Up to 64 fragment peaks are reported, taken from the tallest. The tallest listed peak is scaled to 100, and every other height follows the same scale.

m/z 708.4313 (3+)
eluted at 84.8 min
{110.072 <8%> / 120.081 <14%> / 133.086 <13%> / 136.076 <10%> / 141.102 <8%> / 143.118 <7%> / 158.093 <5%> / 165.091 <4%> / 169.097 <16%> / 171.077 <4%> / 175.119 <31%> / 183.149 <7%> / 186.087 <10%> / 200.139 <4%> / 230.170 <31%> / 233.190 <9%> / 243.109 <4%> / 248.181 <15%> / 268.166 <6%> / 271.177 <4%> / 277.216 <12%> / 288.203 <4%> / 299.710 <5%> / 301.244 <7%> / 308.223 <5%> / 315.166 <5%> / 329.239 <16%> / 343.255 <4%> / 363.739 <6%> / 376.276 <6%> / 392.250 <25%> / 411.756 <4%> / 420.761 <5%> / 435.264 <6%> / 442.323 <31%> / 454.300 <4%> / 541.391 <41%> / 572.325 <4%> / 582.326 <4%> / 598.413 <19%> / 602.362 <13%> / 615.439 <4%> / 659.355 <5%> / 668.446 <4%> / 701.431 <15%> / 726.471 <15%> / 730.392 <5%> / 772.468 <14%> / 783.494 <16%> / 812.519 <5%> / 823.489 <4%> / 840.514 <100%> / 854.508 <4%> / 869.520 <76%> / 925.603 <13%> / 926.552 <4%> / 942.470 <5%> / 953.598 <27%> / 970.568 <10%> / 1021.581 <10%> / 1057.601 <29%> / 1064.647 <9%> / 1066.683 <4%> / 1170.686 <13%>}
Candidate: (tmt)-VLVGQGGILSTPAVSNLIR 99%
Modified residues: a TMT 6/10/11-plex tag on the N-terminus | Monoisotopic mass: 2122.2677 Da | Intensity explained: 73% | Cleavages seen: 16 of 18 | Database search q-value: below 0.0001 | Protein: phosphoglucomutase (alpha-D-glucose-1,6-bisphosphate-dependent) (Synpcc7942_0156, Q31RY1) | Position in protein: 82-100 | Organism: Synechococcus elongatus | Precursor neutral mass: 2122.272 Da
Ion assignments:
175.119,y(1)
288.203,y(2)
602.362,y(5)
701.431,y(6)
772.468,y(7)
869.520,y(8)
435.264,y(8)(2+)
970.568,y(9)
1057.601,y(10)
1170.686,y(11)
329.239,b(1)
442.323,b(2)
541.391,b(3)
598.413,b(4)
726.471,b(5)
783.494,b(6)
840.514,b(7)
953.598,b(8)
1066.683,b(9)
158.093,y(1)-NH3
271.177,y(2)-NH3
823.489,b(7)-NH3
301.244,a(1)
812.519,a(7)
925.603,a(8)
141.102,PA-CO internal
169.097,PA internal
186.087,GQ internal
243.109,GQG internal
268.166,PAV internal
315.166,SNL internal
582.326,PAVSNL internal
230.170,whole tag

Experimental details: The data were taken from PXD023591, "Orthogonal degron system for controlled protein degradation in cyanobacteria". Sample origin: Synechococcus elongatus PCC 7942 = FACHB-805. Experimental condition: strain: PCC 7942; method: TMT labelling, nanoLC-MS/MS Q Exactive HF-X, HCD DDA; mixed conditions: uninduced, 2 h induced, 4 h induced degron system (3 replicates each). enzyme=trypsin.